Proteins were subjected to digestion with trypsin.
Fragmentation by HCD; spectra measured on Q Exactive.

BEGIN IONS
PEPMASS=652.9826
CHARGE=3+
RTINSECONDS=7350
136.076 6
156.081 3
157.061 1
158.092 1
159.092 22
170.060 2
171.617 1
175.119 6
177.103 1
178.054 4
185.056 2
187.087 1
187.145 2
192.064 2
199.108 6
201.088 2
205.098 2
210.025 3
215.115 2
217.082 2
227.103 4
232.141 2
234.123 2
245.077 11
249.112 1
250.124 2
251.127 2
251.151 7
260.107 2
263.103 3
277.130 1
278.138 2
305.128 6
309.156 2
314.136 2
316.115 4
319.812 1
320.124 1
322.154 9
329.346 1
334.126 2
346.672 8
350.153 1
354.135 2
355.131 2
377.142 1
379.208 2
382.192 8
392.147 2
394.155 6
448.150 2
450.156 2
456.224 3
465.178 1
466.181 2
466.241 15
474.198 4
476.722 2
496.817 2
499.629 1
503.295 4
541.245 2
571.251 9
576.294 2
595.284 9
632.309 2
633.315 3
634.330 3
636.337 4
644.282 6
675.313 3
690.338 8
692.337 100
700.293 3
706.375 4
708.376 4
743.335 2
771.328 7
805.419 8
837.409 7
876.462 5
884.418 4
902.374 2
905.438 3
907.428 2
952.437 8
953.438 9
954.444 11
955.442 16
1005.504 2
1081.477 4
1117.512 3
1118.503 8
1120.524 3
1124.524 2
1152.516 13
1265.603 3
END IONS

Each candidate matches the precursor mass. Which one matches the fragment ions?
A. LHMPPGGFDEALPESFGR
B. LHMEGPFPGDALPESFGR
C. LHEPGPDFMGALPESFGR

LHMPPGGFDEALPESFGR (A). Matched b and y ion counts: 23 for A, 16 for B and 15 for C.

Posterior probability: 0.99
Peak assignments: 175.12 (y1) | 232.14 (y2) | 379.21 (y3) | 466.24 (y4) | 595.28 (y5) | 692.34 (y6) | 346.67 (y6++) | 805.42 (y7) | 876.46 (y8) | 1005.50 (y9) | 1120.52 (y10) | 251.15 (b2) | 382.19 (b3) | 576.29 (b5) | 633.32 (b6) | 690.34 (b7) | 837.41 (b8) | 952.44 (b9) | 476.72 (b9++) | 1081.48 (b10) | 541.25 (b10++) | 1152.52 (b11) | 1265.60 (b12) | 158.09 (y1-NH3) | 215.12 (y2-NH3) | 675.31 (y6-NH3) | 1124.52 (a11) | 177.10 (internal GF-CO) | 199.11 (internal PE-CO) | 201.09 (internal EA) | 205.10 (internal GF) | 217.08 (internal ES) | 227.10 (internal PE) | 245.08 (internal DE) | 263.10 (internal FD) | 309.16 (internal PPGG) | 314.14 (internal PES) | 316.12 (internal DEA) | 320.12 (internal GFD) | 392.15 (internal FDE) | 456.22 (internal PPGGF) | 474.20 (internal PGGFD) | 571.25 (internal PPGGFD) | 953.44 (b9 13C)